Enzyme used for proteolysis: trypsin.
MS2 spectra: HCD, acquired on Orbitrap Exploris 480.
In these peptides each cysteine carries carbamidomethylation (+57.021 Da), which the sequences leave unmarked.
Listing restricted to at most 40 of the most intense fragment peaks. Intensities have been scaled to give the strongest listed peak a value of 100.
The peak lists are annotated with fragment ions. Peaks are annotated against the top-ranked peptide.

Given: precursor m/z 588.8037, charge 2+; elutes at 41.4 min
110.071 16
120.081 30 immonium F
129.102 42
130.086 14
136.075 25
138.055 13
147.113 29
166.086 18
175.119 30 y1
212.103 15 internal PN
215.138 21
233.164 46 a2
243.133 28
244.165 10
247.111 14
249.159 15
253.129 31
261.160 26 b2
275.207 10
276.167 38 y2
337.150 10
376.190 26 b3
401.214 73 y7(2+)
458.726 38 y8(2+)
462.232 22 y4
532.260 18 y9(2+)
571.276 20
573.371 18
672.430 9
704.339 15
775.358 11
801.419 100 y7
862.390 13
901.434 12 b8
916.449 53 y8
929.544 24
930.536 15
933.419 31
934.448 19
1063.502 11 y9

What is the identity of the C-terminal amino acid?
It is arginine (R).

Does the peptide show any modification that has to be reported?
No, none to report.

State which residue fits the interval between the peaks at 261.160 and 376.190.
The spacing of 115.030 matches aspartate (D), whose residue mass is 115.027.

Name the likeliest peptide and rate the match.
LFDPNKGETR, 99%

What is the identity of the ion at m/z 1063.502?
m/z 1063.502 is y9: the last 9 residues (FDPNKGETR), charge 1+.